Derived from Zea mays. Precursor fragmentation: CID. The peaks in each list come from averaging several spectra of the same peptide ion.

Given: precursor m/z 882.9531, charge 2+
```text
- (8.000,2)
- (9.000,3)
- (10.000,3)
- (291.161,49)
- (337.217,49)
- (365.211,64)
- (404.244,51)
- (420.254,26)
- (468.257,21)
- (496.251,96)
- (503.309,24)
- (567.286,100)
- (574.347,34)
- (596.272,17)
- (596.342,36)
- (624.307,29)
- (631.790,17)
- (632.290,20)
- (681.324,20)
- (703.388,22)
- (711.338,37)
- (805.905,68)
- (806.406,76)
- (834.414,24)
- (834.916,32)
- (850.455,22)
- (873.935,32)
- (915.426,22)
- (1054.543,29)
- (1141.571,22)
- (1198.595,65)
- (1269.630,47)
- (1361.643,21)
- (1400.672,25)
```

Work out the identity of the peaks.
y3 +SGK (291.161), y4 +I (404.244), y5 +V (503.309), y6 +A (574.347), y7 +E (703.388), y8 +F (850.455), y10 +GF (1054.543), y11 +S (1141.571), y12 +G (1198.595), y13 +A (1269.630), y14 +M (1400.672), y16^2+ +PI (805.905), y17^2+ +G (834.414), b4 (365.211), b5 +M (496.251), b6 +A (567.286), b7 +G (624.307), b8 +S (711.338), b10 +GF (915.426), b14 (1361.643), a4 (337.217), a5 (468.257), parent-H2O^2+ (873.935), y16^2+ 13C (806.406), y17^2+ 13C (834.916)

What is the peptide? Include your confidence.
PGPIMAGSGFFEAVISGK
Estimated confidence: near certain

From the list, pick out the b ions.
b4, b5, b6, b7, b8, b10 and b14.

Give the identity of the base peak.
The m/z 567.286 peak is b6, meaning the first 6 residues (PGPIMA), charge 1+.